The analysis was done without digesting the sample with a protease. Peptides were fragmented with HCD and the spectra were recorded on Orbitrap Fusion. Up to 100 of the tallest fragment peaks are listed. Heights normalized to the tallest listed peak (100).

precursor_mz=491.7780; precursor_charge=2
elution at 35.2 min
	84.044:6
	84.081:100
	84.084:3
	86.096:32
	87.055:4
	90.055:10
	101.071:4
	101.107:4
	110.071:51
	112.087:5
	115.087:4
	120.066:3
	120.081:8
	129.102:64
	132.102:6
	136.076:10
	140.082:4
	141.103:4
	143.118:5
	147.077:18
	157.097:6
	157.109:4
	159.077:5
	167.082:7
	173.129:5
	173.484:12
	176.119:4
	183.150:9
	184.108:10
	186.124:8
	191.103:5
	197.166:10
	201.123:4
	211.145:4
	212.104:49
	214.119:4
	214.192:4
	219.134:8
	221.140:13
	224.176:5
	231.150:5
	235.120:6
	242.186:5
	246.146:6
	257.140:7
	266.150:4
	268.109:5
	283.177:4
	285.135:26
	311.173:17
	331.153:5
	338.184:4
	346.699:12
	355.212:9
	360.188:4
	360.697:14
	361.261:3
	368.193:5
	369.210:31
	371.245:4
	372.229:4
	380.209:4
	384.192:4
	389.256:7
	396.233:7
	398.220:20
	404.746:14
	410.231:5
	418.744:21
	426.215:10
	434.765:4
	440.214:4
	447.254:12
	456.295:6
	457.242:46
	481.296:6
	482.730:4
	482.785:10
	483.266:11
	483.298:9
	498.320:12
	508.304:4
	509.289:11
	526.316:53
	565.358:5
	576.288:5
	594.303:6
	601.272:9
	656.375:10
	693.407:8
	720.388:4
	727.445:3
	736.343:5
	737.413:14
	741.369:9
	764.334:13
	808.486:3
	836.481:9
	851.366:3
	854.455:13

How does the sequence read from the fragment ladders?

For the precursor at m/z 491.7780 in charge state 2+, the neutral mass is 981.541 Da.

y series, read from the C-terminus, starting from water plus a proton (19.018):
y1 90.055: +71.037 = A
y2 147.077: +57.022 = G
y3 246.146: +99.069 = V
y4 360.188: +114.042 = N
y5 457.242: +97.054 = P
y6 594.303: +137.061 = H
y7 741.369: +147.066 = F
y8 854.455: +113.086 = L/I
Spacing between the final y ion and MH+: 128.09 = K

b series read N-terminus first; origin at a proton (1.007):
b2 242.186: +241.179 = a gap, perhaps K + L/I
b3 389.256: +147.070 = F
b4 526.316: +137.060 = H
b6 737.413: +211.097 = a gap, perhaps N + P
b7 836.481: +99.068 = V
Interval from the last b ion to the full peptide (MH+ less H2O): 128.06 = a gap, perhaps Q, or A + G

Assigned peptide KIFHPNVGA, theoretical mass 981.540 Da. The steps do not tell L from I, so the letters chosen there are not shown by the ladders.

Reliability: near certain
Interpreted peaks: 84.081: Imm-K-NH3, 526.316: b4, 110.071: Imm-H, 457.242: y5, 86.096: Imm-L/I, 369.210: b6++, 418.744: b7++, 398.220: IFH internal, 147.077: y2, 311.173: PNV internal, 360.697: b6-NH3++, 737.413: b6, 854.455: y8, 447.254: b8++, 498.320: a4, 509.289: b4-NH3, 483.266: parent-NH3++, 90.055: y1, 741.369: y7, 836.481: b7, 120.081: Imm-F, 389.256: b3, 246.146: y3, 594.303: y6, 410.231: b7-NH3++, 368.193: PNVG internal, 224.176: b2-H2O, 242.186: b2, 87.055: Imm-N, 360.188: y4, 440.214: y5-NH3, 720.388: b6-NH3, 101.107: a1, 371.245: b3-H2O, 508.304: b4-H2O, 372.229: b3-NH3, 214.192: a2, 361.261: a3, 808.486: a7